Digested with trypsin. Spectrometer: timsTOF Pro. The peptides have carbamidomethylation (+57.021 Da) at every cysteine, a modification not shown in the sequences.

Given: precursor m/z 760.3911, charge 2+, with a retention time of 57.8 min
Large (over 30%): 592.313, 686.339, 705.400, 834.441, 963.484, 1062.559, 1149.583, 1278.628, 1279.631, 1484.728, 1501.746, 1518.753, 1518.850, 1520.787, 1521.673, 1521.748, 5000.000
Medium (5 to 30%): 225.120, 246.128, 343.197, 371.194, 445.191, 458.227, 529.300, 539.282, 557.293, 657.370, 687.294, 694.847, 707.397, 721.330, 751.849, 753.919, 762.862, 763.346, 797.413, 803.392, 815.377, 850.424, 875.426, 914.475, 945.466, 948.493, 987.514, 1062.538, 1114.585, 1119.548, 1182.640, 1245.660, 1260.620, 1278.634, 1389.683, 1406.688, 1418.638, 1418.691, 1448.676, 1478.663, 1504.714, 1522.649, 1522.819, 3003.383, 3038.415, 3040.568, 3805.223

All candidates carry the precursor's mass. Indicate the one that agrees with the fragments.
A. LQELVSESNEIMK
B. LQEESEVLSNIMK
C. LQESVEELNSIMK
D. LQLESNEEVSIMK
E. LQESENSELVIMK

C, LQESVEELNSIMK. The number of matched b and y ions is 4 for A, 7 for B, 13 for C, 2 for D and 6 for E.

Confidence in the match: 99%
Fragment ions:
mz,ion
343.20,a3
371.19,b3
445.19,int ESVE
458.23,b4
529.30,a5
539.28,b5-H2O
557.29,b5
592.31,y5
686.34,b6
694.85,y12-H2O(2+)
705.40,y6
815.38,b7
834.44,y7
945.47,y8-H2O
963.48,y8
1062.56,y9
1149.58,y10
1260.62,y11-H2O
1278.63,y11
1406.69,y12